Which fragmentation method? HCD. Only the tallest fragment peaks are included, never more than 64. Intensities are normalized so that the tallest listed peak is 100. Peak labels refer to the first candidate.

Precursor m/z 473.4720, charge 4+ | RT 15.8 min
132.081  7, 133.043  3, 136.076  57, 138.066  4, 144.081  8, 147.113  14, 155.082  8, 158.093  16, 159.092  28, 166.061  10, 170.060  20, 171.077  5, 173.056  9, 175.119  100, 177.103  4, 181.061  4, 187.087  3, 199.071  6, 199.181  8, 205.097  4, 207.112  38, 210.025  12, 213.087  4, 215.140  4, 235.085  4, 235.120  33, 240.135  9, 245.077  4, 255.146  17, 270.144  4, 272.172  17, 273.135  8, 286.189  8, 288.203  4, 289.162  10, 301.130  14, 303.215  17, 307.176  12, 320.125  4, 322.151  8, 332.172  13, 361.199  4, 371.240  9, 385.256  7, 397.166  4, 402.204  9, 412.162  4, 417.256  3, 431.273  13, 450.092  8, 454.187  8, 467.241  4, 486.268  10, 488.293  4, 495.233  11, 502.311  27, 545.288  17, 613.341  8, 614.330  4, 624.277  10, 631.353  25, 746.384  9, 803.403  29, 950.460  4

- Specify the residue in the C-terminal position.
  Arginine, i.e. R.

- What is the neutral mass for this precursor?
  1889.859 Da, found by subtracting 1.00728 from the m/z and multiplying the difference by 4.

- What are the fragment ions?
  136.076 → immonium Y
158.093 → y1-NH3
173.056 → int(GD)
175.119 → y1
177.103 → b2-H2O
205.097 → int(FG)
235.120 → int(PH)
245.077 → int(DE)
273.135 → int(HY-CO)
286.189 → y2-NH3
301.130 → int(HY)
303.215 → y2
307.176 → y5-H2O^2
320.125 → int(FGD)
332.172 → b3
402.204 → y7^2
431.273 → y3
467.241 → a4
495.233 → b4
502.311 → y4
613.341 → y5-H2O
614.330 → y5-NH3
624.277 → b5
631.353 → y5
746.384 → y6
803.403 → y7
950.460 → y8

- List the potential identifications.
  PPHYEETSFGDEAQKR
Match confidence: 99%
Next best: none in contention

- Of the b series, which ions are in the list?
  b3, b4 and b5.

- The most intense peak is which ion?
  The ion observed at m/z 175.119 is y1. It represents the last residue (R), charge 1+.

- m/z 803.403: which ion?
  Assignment for m/z 803.403: y7, i.e. the last 7 residues (GDEAQKR), charge 1+.

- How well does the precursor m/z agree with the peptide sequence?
  Calculation gives m/z 473.4709, hence an error of +2.4 ppm.